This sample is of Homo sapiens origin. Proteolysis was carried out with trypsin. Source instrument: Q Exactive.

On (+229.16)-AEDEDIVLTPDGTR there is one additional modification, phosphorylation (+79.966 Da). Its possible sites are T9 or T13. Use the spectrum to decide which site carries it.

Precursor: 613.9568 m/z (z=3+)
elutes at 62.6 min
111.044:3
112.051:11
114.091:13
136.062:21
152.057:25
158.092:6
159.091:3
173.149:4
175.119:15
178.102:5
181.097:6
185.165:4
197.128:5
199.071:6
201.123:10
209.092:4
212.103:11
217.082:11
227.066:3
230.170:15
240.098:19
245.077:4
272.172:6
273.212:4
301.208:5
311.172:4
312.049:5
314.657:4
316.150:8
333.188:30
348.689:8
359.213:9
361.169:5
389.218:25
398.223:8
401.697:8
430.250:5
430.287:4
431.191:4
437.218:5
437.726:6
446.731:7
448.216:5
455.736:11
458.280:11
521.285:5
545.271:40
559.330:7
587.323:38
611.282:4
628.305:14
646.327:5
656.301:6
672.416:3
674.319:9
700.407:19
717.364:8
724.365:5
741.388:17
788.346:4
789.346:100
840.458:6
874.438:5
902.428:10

y3 at 333.188 and y4 at 448.216 will fit T9 but will not fit T13. Position of the modification: T9. Written out: (+229.16)-AEDEDIVLT(+79.97)PDGTR.

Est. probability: 99%
Peak annotations:
158.09  y1-NH3
175.12  y1
217.08  internal-ED-CO
227.07  internal-ED-H2O
230.17  cleaved tag
245.08  internal-ED
273.21  a1
301.21  b1
314.66  y6-H3PO4 2+
333.19  y3
430.25  b2
431.19  y4-NH3
448.22  y4
545.27  b3
628.31  y6-H3PO4
646.33  a4
674.32  b4
741.39  y7-H3PO4
789.35  b5
840.46  y8-H3PO4
874.44  a6
902.43  b6